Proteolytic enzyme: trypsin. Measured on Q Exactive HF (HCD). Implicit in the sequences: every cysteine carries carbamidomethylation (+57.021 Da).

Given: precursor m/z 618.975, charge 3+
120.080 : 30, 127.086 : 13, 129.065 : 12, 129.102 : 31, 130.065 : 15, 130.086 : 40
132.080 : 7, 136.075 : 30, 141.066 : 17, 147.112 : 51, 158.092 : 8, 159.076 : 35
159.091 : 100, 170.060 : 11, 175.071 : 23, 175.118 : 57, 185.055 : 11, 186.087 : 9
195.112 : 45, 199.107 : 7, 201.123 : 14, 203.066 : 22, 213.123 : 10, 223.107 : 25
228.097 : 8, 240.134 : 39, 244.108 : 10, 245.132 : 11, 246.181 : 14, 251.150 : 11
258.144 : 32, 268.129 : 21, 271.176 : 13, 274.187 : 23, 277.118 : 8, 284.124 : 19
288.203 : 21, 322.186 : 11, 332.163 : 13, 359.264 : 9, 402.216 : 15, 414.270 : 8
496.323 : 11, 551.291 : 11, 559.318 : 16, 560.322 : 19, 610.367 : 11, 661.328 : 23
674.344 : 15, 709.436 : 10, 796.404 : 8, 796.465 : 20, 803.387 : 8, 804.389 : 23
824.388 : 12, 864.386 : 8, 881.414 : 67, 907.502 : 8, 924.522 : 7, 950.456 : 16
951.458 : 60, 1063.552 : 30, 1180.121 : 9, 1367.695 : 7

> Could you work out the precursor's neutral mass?
Using (m/z − 1.00728) × 3, the mass is 1853.903 Da.

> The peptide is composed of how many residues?
Length: 18 residues.

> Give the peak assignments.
{"147.112": "y(1)", "246.181": "y(2)", "359.264": "y(3)", "496.323": "y(4)", "610.367": "y(5)", "709.436": "y(6)", "796.465": "y(7)", "924.522": "y(8)", "1367.695": "y(14)", "203.066": "b(2)", "129.102": "y(1)-18", "130.086": "y(1)-17", "907.502": "y(8)-17", "185.055": "b(2)-18", "284.124": "b(3)-18", "175.071": "a(2)", "159.091": "imm W"}

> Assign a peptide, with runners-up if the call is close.
DSVWGSGGGQQSVNHLVK
Est. probability: 0.99
Close rivals: -

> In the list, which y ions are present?
y1, y2, y3, y4, y5, y6, y7, y8 and y14.

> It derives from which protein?
Programmed cell death protein 4 (PDCD4, Q53EL6), residues 312 to 329.

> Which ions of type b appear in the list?
b2.

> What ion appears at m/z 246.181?
The ion y(2) gives the peak at m/z 246.181; it corresponds to the last 2 residues (VK), charge 1+.